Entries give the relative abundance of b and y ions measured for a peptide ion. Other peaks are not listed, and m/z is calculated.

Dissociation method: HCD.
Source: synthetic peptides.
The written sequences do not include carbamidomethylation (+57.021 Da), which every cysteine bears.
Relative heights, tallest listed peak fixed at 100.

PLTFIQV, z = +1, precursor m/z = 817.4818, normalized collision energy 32
211.144	39 "b2"
246.145	18 "y2"
312.192	71 "b3"
359.229	10 "y3"
459.260	100 "b4"
572.344	37 "b5"
700.403	13 "b6"

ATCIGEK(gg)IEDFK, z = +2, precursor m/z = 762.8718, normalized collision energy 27
147.113	10 "y1"
173.092	6 "b2"
294.181	27 "y2"
333.123	27 "b3"
409.208	8 "y3"
446.207	6 "b4"
503.228	2 "b5"
538.251	14 "y4"
596.814	5 "y9^2"
632.271	2 "b6"
651.335	12 "y5"
676.829	39 "y10^2"
727.353	14 "y11^2"
874.409	7 "b7"
893.473	14 "y6"
987.493	6 "b8"
1022.515	13 "y7"
1079.537	100 "y8"
1116.535	6 "b9"
1192.621	29 "y9"
1231.562	10 "b10"
1352.651	9 "y10"
1378.631	5 "b11"

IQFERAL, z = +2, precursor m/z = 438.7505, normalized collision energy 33
132.102	3 "y1"
242.150	10 "b2"
359.240	10 "y3"
373.203	18 "b6^2"
488.283	12 "y4"
635.351	100 "y5"
745.399	7 "b6"
763.410	37 "y6"

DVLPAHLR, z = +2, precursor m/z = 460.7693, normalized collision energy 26
175.119	2 "y1"
215.103	40 "b2"
288.203	1 "y2"
297.180	40 "y5^2"
328.187	5 "b3"
353.722	22 "y6^2"
425.262	4 "y3"
496.299	6 "y4"
593.352	100 "y5"
706.436	14 "y6"

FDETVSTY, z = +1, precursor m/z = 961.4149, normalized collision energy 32
182.081	10 "y1"
263.103	100 "b2"
283.129	14 "y2"
370.161	5 "y3"
392.145	57 "b3"
493.193	57 "b4"
592.261	5 "b5"
679.293	3 "b6"

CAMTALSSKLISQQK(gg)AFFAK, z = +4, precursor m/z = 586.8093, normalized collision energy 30
147.113	41 "y1"
183.113	5 "y3^2"
218.150	32 "y2"
232.075	74 "b2"
363.116	35 "b3"
365.218	35 "y3"
413.235	17 "y6^2"
464.163	13 "b4"
475.725	5 "b9^2"
477.264	12 "y7^2"
512.287	50 "y4"
532.267	23 "b10^2"
535.200	25 "b5"
566.318	11 "y14^3"
583.324	100 "y5"
584.809	22 "y9^2"
587.971	5 "b15^3"
588.809	9 "b11^2"
604.012	8 "y15^3"
627.691	7 "y16^3"
632.325	8 "b12^2"
641.351	13 "y10^2"
648.284	15 "b6"
661.374	27 "y17^3"
697.893	7 "y11^2"
705.054	20 "y18^3"
728.733	7 "y19^3"
761.941	12 "y12^2"
805.457	24 "y13^2"
825.462	51 "y6"
848.973	71 "y14^2"
905.515	41 "y15^2"
941.033	35 "y16^2"
953.520	19 "y7"
991.557	21 "y17^2"
1063.527	9 "b10"
1168.611	13 "y9"
1176.612	6 "b11"

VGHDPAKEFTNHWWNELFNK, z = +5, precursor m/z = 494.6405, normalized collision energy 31
147.113	24 "y1"
157.097	4 "b2"
204.616	4 "y3^2"
205.095	3 "b4^2"
261.156	49 "y2"
294.156	17 "b3"
408.224	100 "y3"
409.183	49 "b4"
417.709	5 "b8^2"
445.214	3 "b12^3"
491.243	2 "b9^2"
506.236	1 "b5"
507.241	8 "b13^3"
521.308	27 "y4"
569.267	8 "b14^3"
577.273	11 "b6"
598.788	1 "b11^2"
607.281	9 "b15^3"
650.351	4 "y5"
667.318	24 "b12^2"
705.368	3 "b7"
760.357	14 "b13^2"
834.410	2 "b8"
853.397	4 "b14^2"
910.419	5 "b15^2"
1196.569	1 "b11"

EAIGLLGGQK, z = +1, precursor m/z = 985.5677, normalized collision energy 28
332.193	29 "y3"
371.193	22 "b4"
389.214	100 "y4"
484.277	47 "b5"
502.298	61 "y5"
597.361	11 "b6"
615.382	13 "y6"
654.382	13 "b7"
672.404	64 "y7"
785.488	36 "y8"
839.462	14 "b9"
856.525	15 "y9"

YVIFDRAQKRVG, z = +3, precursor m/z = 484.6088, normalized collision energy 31
263.139	6 "b2"
407.754	9 "y7^2"
465.267	4 "y8^2"
538.802	27 "y9^2"
595.344	100 "y10^2"
644.878	24 "y11^2"
658.399	2 "y6"

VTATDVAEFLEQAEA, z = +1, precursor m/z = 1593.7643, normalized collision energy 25
488.235	22 "b5"
587.304	18 "b6"
658.341	28 "b7"
787.383	57 "b8"
807.388	11 "y7"
934.452	100 "b9"
936.431	21 "y8"
1047.536	80 "b10"
1176.578	63 "b11"
1304.637	44 "b12"
1375.674	97 "b13"
1504.717	27 "b14"

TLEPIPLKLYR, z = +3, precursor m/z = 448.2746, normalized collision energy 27
175.119	5 "y1"
215.139	56 "b2"
338.182	5 "y2"
344.182	5 "b3"
395.253	100 "y6^2"
451.266	11 "y3"
451.795	8 "y7^2"
500.321	42 "y8^2"
564.842	30 "y9^2"
579.361	12 "y4"
621.384	6 "y10^2"
692.445	5 "y5"
789.498	66 "y6"
902.582	3 "y7"
999.635	3 "y8"

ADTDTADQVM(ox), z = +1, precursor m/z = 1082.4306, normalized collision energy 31
166.053	56 "y1"
187.071	11 "b2"
265.122	100 "y2"
288.119	40 "b3"
393.180	26 "y3"
403.146	61 "b4"
504.194	71 "b5"
508.207	31 "y4"
575.231	58 "b6"
579.244	14 "y5"
690.258	48 "b7"
818.316	65 "b8"
917.385	32 "b9"

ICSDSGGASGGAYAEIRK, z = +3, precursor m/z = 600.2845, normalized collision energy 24
274.122	21 "b2"
361.154	2 "b3"
390.224	1 "y6^2"
476.181	2 "b4"
482.764	1 "y9^2"
526.280	3 "y10^2"
545.341	1 "y4"
590.309	3 "y12^2"
616.378	2 "y5"
618.820	7 "y13^2"
662.336	11 "y14^2"
719.850	12 "y15^2"
763.366	100 "y16^2"
779.441	3 "y6"
843.381	29 "y17^2"
964.521	1 "y9"
1051.553	1 "y10"